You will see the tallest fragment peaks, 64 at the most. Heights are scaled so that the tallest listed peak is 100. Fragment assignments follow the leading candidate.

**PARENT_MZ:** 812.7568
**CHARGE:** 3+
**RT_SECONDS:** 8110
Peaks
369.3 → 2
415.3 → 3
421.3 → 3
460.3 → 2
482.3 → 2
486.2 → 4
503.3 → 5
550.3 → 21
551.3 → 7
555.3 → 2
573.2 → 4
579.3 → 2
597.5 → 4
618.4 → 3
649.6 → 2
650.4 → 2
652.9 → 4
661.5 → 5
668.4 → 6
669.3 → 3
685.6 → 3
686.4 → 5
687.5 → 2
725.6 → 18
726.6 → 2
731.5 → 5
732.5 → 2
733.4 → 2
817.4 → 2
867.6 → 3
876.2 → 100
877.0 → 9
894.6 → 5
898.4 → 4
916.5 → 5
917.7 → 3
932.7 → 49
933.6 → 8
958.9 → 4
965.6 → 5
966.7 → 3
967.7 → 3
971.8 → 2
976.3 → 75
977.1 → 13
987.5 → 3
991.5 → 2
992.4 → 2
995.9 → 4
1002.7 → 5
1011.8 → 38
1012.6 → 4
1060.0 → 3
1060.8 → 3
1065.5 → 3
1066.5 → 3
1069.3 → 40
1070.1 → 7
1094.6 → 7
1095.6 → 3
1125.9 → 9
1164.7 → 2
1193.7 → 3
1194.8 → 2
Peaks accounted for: y(5) = 618.4, y(6) +L = 731.5, y(7) +Y = 894.6, y(8) +A = 965.6, y(9) +E = 1094.6, y(10) +V = 1193.7, y(11)(2+) +Q = 661.5, y(12)(2+) +Q = 725.6, y(15)(2+) +MVA = 876.2, y(16)(2+) +L = 932.7, y(17)(2+) +S = 976.3, y(18)(2+) +A = 1011.8, y(19)(2+) +D = 1069.3, y(20)(2+) +L = 1125.9, b(4) = 415.3, b(5) +A = 486.2, b(7) +SL = 686.4, b(8) +M = 817.4, b(9) +V = 916.5, b(10) +A = 987.5, b(7)-H2O = 668.4, b(7)-H2O M+1 = 669.3, b(7) M+1 = 687.5, y(6) M+1 = 732.5, b(9) M+1 = 917.7, y(8) M+1 = 966.7, y(9) M+1 = 1095.6, y(10) M+1 = 1194.8
Assignment: ADLDASLMVAQQVEAYLDTVRK
Reliability: 99%
PTMs: none
Formula: C105H174N28O36S
Mass error: +4.9 ppm
Intensity explained: 73%
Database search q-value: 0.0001
Source protein: MCP methyl chemotaxis protein (mcp, Q6MKA4)
Neutral mass: 2435.249 Da
Residues whose order the peaks leave open: A1-D2, D18-K22

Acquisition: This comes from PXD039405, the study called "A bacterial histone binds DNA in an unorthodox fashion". The sample: organism: Bdellovibrio bacteriovorus; material: cells; extract: sucrose gradient top fraction (soluble cytosolic proteins); method: LTQ Orbitrap Velos, CID, 120 min stepped gradient. Proteolysis: trypsin. The technique used to fragment the peptides was CID. MS2 resolution: low (0.5 m/z tolerance).